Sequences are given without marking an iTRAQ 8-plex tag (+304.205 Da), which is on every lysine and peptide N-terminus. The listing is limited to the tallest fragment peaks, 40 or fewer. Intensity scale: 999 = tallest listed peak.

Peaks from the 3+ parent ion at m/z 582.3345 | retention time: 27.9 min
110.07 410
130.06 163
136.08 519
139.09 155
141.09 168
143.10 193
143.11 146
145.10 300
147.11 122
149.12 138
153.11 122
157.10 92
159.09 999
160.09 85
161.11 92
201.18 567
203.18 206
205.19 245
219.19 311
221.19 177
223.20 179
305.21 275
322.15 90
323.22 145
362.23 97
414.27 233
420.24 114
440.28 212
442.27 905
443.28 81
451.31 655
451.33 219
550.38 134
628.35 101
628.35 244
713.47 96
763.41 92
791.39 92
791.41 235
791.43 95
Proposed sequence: HWYLQYVK, probability 98%
Mods: only the fixed ones
Molecular formula: C71[13C]14H125N19[15N]2O18
Monoisotopic mass: 1743.9922 Da
Bond coverage: 5 of 7
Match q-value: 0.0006
Observed mass: 1743.982 Da
Peak assignments:
159.09,immonium W
442.27,b1
451.31,y1
136.08,immonium Y
110.07,immonium H
305.21,whole tag
628.35,b2
791.41,b3
414.27,a1
550.38,y2
763.41,a3

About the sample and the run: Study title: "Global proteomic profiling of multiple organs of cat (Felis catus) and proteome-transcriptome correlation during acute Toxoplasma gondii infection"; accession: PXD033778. Sample from Felis catus. Experimental condition: time: 7 days post-infection. The enzyme used for digestion was trypsin. Instrument | TripleTOF 5600.